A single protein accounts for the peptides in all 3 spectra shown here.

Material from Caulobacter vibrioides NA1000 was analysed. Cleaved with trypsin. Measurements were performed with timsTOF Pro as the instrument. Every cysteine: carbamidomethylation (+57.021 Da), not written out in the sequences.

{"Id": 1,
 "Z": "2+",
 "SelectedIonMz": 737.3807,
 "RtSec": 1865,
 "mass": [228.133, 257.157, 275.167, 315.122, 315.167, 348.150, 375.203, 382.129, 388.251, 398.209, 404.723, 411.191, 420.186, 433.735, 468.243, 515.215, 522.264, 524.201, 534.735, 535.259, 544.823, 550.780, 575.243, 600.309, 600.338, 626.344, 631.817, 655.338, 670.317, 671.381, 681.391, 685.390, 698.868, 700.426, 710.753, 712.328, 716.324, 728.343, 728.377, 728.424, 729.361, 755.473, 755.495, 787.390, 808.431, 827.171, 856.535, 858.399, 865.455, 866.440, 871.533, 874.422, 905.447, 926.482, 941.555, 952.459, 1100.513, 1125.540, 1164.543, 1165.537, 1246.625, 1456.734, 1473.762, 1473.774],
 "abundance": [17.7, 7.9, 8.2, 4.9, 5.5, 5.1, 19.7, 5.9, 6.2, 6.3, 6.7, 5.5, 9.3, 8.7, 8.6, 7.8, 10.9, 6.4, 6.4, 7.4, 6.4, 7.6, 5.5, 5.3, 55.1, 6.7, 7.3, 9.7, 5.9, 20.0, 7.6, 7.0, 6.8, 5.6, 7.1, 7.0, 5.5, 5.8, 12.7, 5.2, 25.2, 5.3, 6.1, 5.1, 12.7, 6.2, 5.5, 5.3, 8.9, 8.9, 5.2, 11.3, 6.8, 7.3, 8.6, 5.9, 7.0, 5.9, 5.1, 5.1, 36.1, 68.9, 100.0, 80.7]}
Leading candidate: QVFFSGHAPDLQK
Confidence: 99%
Fragment annotation:
* 228.13 = b2
* 275.17 = y2
* 375.20 = b3
* 388.25 = y3
* 404.72 = y7 2+
* 522.26 = b4
* 600.34 = y5
* 671.38 = y6
* 728.38 = prec-H2O 2+
* 808.43 = y7
* 865.46 = y8
* 874.42 = b8
* 1246.63 = y11

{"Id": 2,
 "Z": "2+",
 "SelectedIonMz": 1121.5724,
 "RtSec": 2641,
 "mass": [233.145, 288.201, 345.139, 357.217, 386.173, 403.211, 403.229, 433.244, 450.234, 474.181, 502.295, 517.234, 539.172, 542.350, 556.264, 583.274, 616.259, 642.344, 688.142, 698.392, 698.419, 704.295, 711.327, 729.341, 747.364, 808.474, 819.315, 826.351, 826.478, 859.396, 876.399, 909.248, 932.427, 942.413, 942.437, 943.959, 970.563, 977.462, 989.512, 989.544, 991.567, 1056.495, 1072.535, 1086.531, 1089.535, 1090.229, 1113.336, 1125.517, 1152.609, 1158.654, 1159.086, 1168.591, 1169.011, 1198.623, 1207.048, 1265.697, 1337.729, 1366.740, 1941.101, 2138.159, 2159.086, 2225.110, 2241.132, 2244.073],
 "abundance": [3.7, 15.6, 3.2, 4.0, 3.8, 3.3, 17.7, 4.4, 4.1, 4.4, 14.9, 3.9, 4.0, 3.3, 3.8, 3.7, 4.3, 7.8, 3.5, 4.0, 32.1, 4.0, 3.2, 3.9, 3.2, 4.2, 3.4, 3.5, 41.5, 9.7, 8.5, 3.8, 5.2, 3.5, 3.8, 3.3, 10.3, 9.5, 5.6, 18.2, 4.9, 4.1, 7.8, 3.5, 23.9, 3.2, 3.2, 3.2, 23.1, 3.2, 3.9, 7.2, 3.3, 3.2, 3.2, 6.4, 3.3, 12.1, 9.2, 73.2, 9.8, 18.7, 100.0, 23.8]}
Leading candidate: AALTENEFTLYYQPVVDIR
Confidence: 99%
Fragment annotation:
* 288.20 = y2
* 345.14 = int. TEN
* 357.22 = b4
* 403.23 = y3
* 474.18 = int. TENE
* 502.30 = y4
* 583.27 = b6-NH3
* 698.42 = y6
* 711.33 = b7-H2O
* 729.34 = b7
* 808.47 = y7-H2O
* 826.48 = y7
* 859.40 = b8-NH3
* 876.40 = b8
* 977.46 = b9
* 989.54 = y8
* 1072.54 = b10-H2O
* 1152.61 = y9
* 1265.70 = y10
* 1366.74 = y11

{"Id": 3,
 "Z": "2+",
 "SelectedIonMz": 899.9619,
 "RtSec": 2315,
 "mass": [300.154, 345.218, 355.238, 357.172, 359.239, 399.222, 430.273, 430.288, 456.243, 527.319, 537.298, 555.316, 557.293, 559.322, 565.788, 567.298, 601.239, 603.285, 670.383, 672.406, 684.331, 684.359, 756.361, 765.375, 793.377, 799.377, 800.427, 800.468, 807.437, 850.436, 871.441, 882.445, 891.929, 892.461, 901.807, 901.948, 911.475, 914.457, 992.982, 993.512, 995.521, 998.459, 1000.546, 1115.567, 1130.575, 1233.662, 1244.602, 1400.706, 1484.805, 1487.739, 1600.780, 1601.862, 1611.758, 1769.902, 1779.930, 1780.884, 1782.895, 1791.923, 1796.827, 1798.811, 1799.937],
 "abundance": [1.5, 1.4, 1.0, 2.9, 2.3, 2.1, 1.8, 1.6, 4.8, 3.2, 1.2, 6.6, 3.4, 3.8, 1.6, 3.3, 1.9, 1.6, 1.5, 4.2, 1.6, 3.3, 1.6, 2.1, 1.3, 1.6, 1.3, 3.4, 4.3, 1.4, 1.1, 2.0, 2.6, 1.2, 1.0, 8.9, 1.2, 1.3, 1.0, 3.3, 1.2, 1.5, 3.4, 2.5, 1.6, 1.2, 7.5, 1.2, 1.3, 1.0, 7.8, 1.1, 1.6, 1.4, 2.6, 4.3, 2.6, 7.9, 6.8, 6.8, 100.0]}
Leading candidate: VVAEGVEDAEQLEALAR
Confidence: 99%
Fragment annotation:
* 300.15 = int. VAE
* 359.24 = y3
* 399.22 = b4
* 430.27 = y4
* 456.24 = b5
* 527.32 = a6
* 537.30 = b6-H2O
* 555.32 = b6
* 559.32 = y5
* 672.41 = y6
* 684.36 = b7
* 756.36 = y14-H2O 2+
* 765.38 = y14 2+
* 799.38 = b8
* 800.47 = y7
* 850.44 = y16 2+
* 1000.55 = y9
* 1115.57 = y10
* 1244.60 = y11
* 1400.71 = y13
* 1600.78 = y15

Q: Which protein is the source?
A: PAS-family GGDEF/EAL protein (CCNA_00692, A0A0H3C5D0).

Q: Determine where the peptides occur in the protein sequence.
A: QVFFSGHAPDLQK (171-183), AALTENEFTLYYQPVVDIR (451-469), VVAEGVEDAEQLEALAR (649-665).

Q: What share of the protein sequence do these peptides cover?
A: 49 of its 694 residues (7%).